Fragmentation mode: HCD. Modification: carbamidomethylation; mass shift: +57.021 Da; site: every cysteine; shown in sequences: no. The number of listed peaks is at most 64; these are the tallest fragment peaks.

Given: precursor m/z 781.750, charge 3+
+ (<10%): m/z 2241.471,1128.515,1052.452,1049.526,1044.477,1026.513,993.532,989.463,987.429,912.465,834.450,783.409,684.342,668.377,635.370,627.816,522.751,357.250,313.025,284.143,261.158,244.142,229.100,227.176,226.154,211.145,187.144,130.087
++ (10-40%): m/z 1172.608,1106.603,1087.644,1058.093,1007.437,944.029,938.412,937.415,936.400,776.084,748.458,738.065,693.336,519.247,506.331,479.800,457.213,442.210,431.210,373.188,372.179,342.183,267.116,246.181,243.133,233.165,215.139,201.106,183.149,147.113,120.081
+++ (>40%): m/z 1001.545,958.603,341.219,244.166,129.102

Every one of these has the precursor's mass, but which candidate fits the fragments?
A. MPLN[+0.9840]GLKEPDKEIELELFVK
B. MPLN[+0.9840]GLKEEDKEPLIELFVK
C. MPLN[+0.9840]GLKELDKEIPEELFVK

B (MPLN[+0.9840]GLKEEDKEPLIELFVK). How many b and y ions does each candidate match? 13 for A, 18 for B and 12 for C.

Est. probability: 90%
Interpreted peaks: 120.081 imm F, 129.102 y1-H2O, 130.087 y1-NH3, 147.113 y1, 183.149 internal-PL-CO, 201.106 a2, 211.145 internal-PL, 215.139 internal-IE-CO, 227.176 internal-LI, 229.100 b2, 233.165 internal-LF-CO, 243.133 internal-IE, 246.181 y2, 261.158 internal-LF, 342.183 b3, 457.213 b4, 479.800 y8++, 506.331 y4, 635.370 y5, 684.342 b12-H2O++, 693.336 b12++, 748.458 y6, 776.084 prec-NH3+++, 944.029 y16++, 958.603 y8, 1001.545 y17++, 1049.526 b18++, 1058.093 y18++, 1087.644 y9, 1106.603 y19++, 1128.515 b10